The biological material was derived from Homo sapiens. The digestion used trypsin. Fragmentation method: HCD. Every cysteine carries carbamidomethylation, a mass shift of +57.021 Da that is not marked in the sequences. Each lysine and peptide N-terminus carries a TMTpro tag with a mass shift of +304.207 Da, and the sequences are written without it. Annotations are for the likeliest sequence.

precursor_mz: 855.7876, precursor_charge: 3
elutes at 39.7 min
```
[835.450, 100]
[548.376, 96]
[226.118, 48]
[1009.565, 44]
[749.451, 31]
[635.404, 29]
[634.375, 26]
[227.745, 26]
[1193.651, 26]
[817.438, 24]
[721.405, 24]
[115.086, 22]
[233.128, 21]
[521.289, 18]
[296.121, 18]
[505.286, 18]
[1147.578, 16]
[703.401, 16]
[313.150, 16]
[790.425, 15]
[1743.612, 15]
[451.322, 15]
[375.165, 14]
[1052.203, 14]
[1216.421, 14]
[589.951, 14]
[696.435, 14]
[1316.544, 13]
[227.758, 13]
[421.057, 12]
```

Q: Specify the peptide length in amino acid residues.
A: 18 amino acid residues.

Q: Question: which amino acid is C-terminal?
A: Lysine (K)

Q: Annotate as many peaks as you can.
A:
835.450 → b5
548.376 → y2
226.118 → int PQ
1009.565 → y6
749.451 → y4
635.404 → y3
634.375 → b3
1193.651 → y8
817.438 → y12²⁺
721.405 → b4
521.289 → b2
505.286 → y6²⁺
1147.578 → b8
703.401 → b4-H2O
313.150 → int PQS
451.322 → y1
375.165 → int PYN

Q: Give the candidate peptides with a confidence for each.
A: DTLSNPQSPQPSPYNSPK, probability 99%

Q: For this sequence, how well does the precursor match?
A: The calculated m/z is 855.7862, so the error is +1.6 ppm.

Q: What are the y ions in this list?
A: y1, y2, y3, y4, y6, y8 and y12.

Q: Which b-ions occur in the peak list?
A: b2, b3, b4, b5 and b8.

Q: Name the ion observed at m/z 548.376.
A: m/z 548.376 is labelled y2, which refers to the last 2 residues (PK), charge 1+.